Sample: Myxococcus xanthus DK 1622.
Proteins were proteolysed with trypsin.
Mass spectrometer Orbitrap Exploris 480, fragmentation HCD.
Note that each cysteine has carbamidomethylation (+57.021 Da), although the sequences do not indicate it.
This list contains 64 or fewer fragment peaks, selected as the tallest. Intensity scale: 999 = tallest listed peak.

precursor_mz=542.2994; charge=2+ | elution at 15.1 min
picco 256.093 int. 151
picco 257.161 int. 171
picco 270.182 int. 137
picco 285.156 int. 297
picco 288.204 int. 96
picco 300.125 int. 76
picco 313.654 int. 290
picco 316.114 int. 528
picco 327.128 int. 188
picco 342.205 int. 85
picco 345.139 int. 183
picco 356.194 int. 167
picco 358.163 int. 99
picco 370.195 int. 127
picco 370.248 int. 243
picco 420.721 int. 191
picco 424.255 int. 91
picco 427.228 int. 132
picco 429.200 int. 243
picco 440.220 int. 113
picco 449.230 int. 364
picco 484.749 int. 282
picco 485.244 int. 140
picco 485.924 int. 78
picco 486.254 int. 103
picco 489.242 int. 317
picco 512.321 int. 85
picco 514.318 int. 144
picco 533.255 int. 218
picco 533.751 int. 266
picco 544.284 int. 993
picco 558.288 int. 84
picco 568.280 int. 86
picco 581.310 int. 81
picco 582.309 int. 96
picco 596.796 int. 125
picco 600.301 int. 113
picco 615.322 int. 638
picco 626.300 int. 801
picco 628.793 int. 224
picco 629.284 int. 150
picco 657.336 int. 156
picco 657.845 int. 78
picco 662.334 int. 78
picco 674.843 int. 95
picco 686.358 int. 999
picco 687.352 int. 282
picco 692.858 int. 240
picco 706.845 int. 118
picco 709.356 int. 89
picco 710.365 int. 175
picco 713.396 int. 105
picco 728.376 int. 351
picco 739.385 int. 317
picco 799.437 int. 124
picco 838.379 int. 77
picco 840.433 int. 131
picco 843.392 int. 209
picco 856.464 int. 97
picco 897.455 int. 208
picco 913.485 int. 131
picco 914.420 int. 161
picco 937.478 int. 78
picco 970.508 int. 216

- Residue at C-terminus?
  Residue: arginine (R).

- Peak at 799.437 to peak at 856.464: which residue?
  It works out to 57.027, which fits glycine (G) (residue mass 57.021).

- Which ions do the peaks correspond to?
  544.284 = y5, 615.322 = y6, 686.358 = y7, 799.437 = y8, 856.464 = y9, 913.485 = y10, 970.508 = y11, 285.156 = b4, 257.161 = a4

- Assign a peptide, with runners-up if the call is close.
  {"LGGGLAAPSANR": 0.99}